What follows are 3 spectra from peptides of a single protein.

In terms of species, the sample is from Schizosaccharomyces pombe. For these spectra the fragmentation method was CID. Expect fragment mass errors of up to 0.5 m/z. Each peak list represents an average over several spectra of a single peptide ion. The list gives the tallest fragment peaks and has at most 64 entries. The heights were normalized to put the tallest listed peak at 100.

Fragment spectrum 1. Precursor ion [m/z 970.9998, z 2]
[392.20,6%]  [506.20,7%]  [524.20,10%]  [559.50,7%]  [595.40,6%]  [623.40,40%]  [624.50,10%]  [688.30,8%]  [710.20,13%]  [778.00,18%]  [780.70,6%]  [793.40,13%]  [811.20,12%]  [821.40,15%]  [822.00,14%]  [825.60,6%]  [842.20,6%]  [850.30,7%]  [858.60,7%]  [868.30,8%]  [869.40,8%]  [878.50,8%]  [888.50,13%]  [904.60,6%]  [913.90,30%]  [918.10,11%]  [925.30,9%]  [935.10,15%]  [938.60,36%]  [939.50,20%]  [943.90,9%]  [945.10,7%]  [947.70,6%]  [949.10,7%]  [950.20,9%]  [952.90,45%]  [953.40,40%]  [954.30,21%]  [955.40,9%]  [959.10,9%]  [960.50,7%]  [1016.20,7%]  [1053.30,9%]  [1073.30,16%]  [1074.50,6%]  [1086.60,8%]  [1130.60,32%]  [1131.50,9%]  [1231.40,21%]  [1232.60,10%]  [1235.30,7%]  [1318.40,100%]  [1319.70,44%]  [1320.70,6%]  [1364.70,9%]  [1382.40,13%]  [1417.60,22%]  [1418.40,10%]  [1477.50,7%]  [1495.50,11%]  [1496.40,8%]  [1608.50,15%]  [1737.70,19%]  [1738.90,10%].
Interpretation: DALSHVSTGGGASLELLEGK
Est. probability: 0.99
Runners-up: -
Peak labels: b5-18 at 506.20, b5 at 524.20, b6 at 623.40, b6 isotope at 624.50, y6 at 688.30, b7 at 710.20, y16^2 at 778.00, b8-18 at 793.40, b8 at 811.20, y17^2 at 821.40, b9-18 at 850.30, b9 at 868.30, y8 at 888.50, b10 at 925.30, y10 at 1016.20, b12 at 1053.30, y11 at 1073.30, y11 isotope at 1074.50, y12 at 1130.60, y12 isotope at 1131.50, y13 at 1231.40, y13 isotope at 1232.60, b14-18 at 1235.30, y14 at 1318.40, b15 at 1382.40, y15 at 1417.60, y15 isotope at 1418.40, b16-18 at 1477.50, b16 at 1495.50, b16 isotope at 1496.40, b17 at 1608.50, b18 at 1737.70

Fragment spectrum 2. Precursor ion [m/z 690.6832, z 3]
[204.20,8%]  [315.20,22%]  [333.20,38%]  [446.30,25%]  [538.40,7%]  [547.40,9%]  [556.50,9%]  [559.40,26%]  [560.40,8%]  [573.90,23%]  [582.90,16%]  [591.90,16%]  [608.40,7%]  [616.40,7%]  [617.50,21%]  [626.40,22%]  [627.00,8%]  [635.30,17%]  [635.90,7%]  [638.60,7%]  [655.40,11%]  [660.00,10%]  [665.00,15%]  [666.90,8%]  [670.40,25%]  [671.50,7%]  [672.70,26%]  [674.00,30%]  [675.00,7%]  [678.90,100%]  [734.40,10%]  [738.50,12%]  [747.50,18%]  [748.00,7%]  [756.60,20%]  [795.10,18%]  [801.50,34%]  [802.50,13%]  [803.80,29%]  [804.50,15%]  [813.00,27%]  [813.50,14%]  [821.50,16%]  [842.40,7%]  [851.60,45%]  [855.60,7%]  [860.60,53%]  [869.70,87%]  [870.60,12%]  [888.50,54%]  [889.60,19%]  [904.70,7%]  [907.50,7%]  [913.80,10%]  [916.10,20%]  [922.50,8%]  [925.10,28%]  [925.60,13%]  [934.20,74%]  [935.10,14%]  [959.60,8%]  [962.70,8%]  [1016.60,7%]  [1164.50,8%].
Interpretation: EDALSHVSTGGGASLELLEGK
Est. probability: 0.99
Runners-up: -
Peak labels: y2 at 204.20, y3-18 at 315.20, y3 at 333.20, y4 at 446.30, b12-18^2 at 547.40, b12^2 at 556.50, y5 at 559.40, y5 isotope at 560.40, b13-18^2 at 582.90, b13^2 at 591.90, y13^2 at 616.40, b14-18^2 at 626.40, b14^2 or b6-18 at 635.30, y14^2 at 660.00, y6-18 at 670.40, y6-18 isotope at 671.50, b7-18 at 734.40, b16-18^2 at 747.50, b16^2 at 756.60, y7 at 801.50, y7 isotope at 802.50, y17^2 or b8-18 at 821.50, b18-18^2 at 860.60, b18^2 at 869.70, y8 at 888.50, y8 isotope at 889.60, y19-18^2 at 904.70, y19^2 at 913.80, b9-18 at 922.50, b19-18^2 at 925.10, b19^2 at 934.20, y9 at 959.60, y10 at 1016.60, b13-18 at 1164.50

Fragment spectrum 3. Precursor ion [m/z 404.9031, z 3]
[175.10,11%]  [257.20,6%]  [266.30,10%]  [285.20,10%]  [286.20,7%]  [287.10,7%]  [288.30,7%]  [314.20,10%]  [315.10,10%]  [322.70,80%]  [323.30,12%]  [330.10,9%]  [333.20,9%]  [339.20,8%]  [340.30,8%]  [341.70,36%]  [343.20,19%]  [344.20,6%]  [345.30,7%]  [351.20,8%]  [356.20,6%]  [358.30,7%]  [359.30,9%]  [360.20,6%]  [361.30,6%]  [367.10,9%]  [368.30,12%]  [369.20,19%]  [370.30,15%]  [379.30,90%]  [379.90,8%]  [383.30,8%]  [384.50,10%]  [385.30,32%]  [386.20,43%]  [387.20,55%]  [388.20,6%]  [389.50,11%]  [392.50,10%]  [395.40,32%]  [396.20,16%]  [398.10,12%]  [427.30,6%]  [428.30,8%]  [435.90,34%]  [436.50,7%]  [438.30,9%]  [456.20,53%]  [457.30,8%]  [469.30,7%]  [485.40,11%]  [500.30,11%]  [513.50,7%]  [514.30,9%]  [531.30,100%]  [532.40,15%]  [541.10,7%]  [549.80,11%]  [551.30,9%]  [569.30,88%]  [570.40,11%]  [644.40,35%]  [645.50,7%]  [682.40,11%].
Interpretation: GGEVILLENLR
Est. probability: 0.99
Runners-up: -
Peak labels: y1 at 175.10, y4^2 at 266.30, b6^2 at 285.20, y5^2 at 322.70, b7^2 at 341.70, b4 at 343.20, y6^2 at 379.30, y7^2 at 435.90, b5 at 456.20, b5 isotope at 457.30, y8^2 at 485.40, y4-17 at 514.30, y4 at 531.30, y4 isotope at 532.40, y9^2 at 549.80, b6-18 at 551.30, b6 at 569.30, b6 isotope at 570.40, y5 at 644.40, y5 isotope at 645.50, b7 at 682.40

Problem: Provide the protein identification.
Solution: Phosphoglycerate kinase (pgk1, O60101).

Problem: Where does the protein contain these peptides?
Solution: GGEVILLENLR (112-122), EDALSHVSTGGGASLELLEGK (383-403), DALSHVSTGGGASLELLEGK (384-403).

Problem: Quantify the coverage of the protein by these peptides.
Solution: The sequence coverage is 32 of 414 residues, equal to 8%.